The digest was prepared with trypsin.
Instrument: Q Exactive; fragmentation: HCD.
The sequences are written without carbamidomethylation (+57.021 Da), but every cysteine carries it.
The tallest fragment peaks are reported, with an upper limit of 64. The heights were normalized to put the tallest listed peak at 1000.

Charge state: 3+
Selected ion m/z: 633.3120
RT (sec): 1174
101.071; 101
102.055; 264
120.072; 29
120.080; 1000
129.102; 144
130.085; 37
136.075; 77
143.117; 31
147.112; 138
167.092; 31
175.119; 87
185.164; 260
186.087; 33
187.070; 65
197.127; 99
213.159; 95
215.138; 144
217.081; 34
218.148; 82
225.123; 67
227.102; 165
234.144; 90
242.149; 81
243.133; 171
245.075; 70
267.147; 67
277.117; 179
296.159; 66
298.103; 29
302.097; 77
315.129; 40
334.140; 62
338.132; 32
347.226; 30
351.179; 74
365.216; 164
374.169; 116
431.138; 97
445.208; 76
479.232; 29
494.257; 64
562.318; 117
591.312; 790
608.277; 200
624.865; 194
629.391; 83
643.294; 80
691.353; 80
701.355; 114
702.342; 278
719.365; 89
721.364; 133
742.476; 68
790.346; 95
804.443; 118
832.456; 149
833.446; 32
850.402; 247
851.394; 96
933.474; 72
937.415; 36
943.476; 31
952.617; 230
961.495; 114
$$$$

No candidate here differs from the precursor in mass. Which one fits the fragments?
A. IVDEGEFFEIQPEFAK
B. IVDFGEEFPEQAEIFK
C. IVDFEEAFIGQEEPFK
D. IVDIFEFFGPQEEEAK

A fits best. The matched b and y ions number 12 for A, 4 for B, 2 for C and 3 for D.

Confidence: 99%
Peak labels:
- 101.071: imm. Q
- 102.055: imm. E
- 120.080: imm. F
- 129.102: y1-H2O
- 130.085: y1-NH3
- 147.112: y1
- 185.164: a2
- 187.070: int. EG
- 213.159: b2
- 215.138: int. EI-CO
- 217.081: int. DE-CO
- 218.148: y2
- 225.123: int. EI-H2O
- 227.102: int. PE
- 242.149: int. IQ
- 243.133: int. EI
- 245.075: int. DE
- 277.117: int. EF
- 296.159: y5²⁺
- 302.097: int. DEG
- 334.140: int. GEF
- 351.179: y6-H2O²⁺
- 365.216: y3
- 374.169: int. PEF
- 431.138: int. DEGE
- 445.208: int. PEFA
- 494.257: y4
- 591.312: y5
- 643.294: b6
- 701.355: y6-H2O
- 702.342: y6-NH3
- 719.365: y6
- 832.456: y7
- 937.415: b8
- 943.476: y8-H2O
- 961.495: y8
Probable co-eluting peptide: QGEPLLLILDR/2 at m/z 633.87, with y1 175.119, b2 186.087, b3 315.129, y5 629.391, y6 742.476, y8 952.617